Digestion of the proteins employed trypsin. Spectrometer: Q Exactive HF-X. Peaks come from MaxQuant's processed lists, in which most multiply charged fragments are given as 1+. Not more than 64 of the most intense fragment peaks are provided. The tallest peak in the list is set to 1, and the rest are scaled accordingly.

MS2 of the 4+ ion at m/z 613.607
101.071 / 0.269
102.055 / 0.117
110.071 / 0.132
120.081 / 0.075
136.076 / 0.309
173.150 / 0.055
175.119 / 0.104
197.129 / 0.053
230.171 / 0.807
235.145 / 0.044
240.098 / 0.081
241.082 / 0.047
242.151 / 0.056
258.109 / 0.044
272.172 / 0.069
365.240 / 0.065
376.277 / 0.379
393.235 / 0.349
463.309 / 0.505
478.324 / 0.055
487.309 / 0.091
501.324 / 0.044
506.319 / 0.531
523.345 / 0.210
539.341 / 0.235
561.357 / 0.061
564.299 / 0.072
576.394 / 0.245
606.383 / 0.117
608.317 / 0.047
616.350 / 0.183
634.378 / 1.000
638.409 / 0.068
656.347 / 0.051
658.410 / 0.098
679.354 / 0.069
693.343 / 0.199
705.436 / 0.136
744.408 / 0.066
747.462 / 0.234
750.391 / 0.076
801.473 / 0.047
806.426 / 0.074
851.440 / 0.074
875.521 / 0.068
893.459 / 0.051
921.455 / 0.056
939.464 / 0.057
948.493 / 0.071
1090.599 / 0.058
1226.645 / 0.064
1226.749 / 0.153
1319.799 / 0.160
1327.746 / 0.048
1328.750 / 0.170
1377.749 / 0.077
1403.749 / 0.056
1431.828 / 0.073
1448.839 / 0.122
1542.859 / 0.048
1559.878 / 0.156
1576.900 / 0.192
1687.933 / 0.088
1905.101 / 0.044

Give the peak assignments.
634.378 b3, 230.171 intact tag, 506.319 b2, 463.309 y2, 376.277 y1, 393.235 b1, 136.076 immonium Y, 101.071 immonium Q, 576.394 y3, 747.462 b4, 1576.900 y9, 616.350 int EK[TMT6plex]E, 1319.799 y7, 1559.878 y9-NH3, 705.436 y4, 1448.839 y8, 102.055 immonium E, 606.383 a3, 487.309 int EK[TMT6plex], 1687.933 y10-NH3, 240.098 int QE-H2O, 875.521 b5, 744.408 int QEK[TMT6plex]E, 365.240 a1, 242.151 int LQ, 478.324 a2, 258.109 int QE

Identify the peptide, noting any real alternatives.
{"[TMT6plex]-YLQLQQEK[TMT6plex]EQELSK[TMT6plex]": "99%"}

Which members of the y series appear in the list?
y1, y2, y3, y4, y7, y8 and y9.